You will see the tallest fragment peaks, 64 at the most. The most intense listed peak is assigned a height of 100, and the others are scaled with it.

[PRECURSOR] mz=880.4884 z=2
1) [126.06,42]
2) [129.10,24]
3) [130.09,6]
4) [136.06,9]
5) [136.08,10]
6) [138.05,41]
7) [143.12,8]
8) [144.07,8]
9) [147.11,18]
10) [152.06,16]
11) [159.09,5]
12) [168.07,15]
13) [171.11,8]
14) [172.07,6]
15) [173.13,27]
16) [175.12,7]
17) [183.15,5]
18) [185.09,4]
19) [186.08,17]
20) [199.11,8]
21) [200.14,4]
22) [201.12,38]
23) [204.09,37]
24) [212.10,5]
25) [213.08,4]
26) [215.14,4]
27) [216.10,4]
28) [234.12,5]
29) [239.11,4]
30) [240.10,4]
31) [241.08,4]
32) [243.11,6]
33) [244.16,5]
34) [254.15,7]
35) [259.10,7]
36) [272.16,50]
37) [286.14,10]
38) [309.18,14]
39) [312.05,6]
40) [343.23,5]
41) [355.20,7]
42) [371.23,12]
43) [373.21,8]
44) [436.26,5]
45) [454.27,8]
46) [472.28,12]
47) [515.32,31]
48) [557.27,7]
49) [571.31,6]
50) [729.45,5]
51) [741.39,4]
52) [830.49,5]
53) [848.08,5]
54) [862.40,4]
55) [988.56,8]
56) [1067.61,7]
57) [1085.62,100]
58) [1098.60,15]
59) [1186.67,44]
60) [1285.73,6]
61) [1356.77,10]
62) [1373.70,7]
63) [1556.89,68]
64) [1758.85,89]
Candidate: TVAVTPGTTTLPATVK with O-linked sugar of composition HexNAc1 (+203.079 Da); the site is not settled
Confidence: 0.90
Measured neutral mass: 1758.962 Da
Marked peaks: 1085.62 -> y11, 1556.89 -> Y0, 272.16 -> b3, 1186.67 -> y12, 138.05 -> HexNAc fragment, 201.12 -> b2, 204.09 -> HexNAc, 515.32 -> y5, 173.13 -> a2, 129.10 -> y1-H2O, 147.11 -> y1, 186.08 -> HexNAc-H2O, 168.07 -> HexNAc-2H2O, 371.23 -> b4, 472.28 -> b5, 1356.77 -> y14, 199.11 -> int(TP), 143.12 -> int(VA-CO), 171.11 -> int(VA), 144.07 -> HexNAc fragment, 988.56 -> y10, 355.20 -> int(VTPG), 1067.61 -> y11-H2O, 254.15 -> b3-H2O, 571.31 -> int(PGTTTL), 1285.73 -> y13, 130.09 -> y1-NH3, 830.49 -> y8, 244.16 -> a3, 343.23 -> a4, 729.45 -> y7, 215.14 -> int(TL)

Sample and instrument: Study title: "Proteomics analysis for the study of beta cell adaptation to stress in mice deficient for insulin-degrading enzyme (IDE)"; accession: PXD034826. The sample under study is from Mus musculus. Conditions of this sample: strain: NOD; material: pancreatic islets. The proteins had been digested by trypsin. MS used: timsTOF. Fragment peaks have been charge-reduced to 1+ wherever their charge could be determined.